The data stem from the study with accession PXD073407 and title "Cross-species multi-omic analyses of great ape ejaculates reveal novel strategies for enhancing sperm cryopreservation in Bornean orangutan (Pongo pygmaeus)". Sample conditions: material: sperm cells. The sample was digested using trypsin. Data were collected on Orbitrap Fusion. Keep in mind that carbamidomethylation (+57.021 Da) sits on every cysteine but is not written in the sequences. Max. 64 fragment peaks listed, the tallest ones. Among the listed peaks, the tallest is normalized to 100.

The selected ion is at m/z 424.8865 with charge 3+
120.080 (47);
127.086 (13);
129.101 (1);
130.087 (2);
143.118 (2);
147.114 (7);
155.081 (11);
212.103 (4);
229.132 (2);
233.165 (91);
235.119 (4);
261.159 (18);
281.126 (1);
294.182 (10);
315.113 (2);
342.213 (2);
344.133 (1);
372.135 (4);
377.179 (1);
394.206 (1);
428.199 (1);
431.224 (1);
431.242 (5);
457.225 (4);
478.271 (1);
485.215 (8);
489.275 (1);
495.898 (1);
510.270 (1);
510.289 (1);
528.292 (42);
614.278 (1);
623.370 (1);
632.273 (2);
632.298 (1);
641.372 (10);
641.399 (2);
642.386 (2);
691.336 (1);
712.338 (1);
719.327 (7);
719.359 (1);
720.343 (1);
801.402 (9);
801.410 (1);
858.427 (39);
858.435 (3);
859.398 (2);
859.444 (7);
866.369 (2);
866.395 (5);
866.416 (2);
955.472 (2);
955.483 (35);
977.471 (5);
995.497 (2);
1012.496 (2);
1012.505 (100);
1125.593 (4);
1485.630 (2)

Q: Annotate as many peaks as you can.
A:
y1 147.114
y2 294.182
y3 431.242
y4 528.292
y5 641.372
y6 801.410
y7 858.427
y8 955.483
y9 1012.505
y10 1125.593
b2 261.159
b6 632.298
y1-H2O 129.101
y1-NH3 130.087
b6-H2O 614.278
a2 233.165
internal GP-CO 127.086
internal GP 155.081
internal GPG 212.103
internal PH 235.119
internal PGC 315.113
internal GPGC 372.135
internal PGCL 428.199
imm. F 120.080

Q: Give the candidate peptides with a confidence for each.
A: FIGPGCLPHFK
Assignment confidence: 0.99

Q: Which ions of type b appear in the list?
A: b2 and b6.

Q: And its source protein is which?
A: Acrosin (A0A2I3SY85, Pan troglodytes), residues 157 to 167 (other genes whose proteins hold it: 1).

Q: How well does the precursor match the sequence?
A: -8.5 ppm, based on a calculated m/z of 424.8901.